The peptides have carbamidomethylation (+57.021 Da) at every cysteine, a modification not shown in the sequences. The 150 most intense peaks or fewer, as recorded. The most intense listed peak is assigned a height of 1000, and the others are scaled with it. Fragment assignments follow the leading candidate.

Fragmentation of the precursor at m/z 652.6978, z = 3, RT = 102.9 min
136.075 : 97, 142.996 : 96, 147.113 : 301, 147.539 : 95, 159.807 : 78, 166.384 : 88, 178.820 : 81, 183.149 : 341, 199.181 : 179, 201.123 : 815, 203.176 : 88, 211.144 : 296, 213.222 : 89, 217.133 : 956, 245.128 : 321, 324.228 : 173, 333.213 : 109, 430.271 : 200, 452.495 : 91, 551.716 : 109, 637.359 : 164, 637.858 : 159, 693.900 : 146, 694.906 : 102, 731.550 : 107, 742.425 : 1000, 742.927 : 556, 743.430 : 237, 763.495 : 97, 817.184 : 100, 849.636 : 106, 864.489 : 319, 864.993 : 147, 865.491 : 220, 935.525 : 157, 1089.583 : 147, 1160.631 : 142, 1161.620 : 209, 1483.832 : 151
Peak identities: 147.11 -> y1 +K, 333.21 -> y3 +SV, 430.27 -> y7^2, 1089.58 -> y9 +DD, 1160.63 -> y10 +A, 637.36 -> y11^2 +I, 693.90 -> y12^2 +I, 1483.83 -> y13 +P, 742.43 -> y13^2, 864.49 -> y15^2 +PF, 201.12 -> a2, 183.15 -> internal LP-CO, 211.14 -> internal LP, 217.13 -> internal PF-CO, 245.13 -> internal PF, 324.23 -> internal PII, 637.86 -> y11^2 isotope, 742.93 -> y13^2 isotope, 743.43 -> y13^2 2nd isotope, 864.99 -> y15^2 isotope, 865.49 -> y15^2 2nd isotope
Matches:
1. DLPFPIIADDKRELSVK	secure, 99%
Modifications: none
Calculated mass: 1955.0728 Da
Precursor error: -0.6 ppm
Share of listed intensity explained: 78%
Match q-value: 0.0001
Order taken from the database: D1-L2, P3-F4, K11-L14, S15-V16

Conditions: The sample derives from Sparus aurata. Recorded for this sample: material: liver; trial: overcrowding; time: 54 days. The digesting enzyme was trypsin. Recorded on Q Exactive.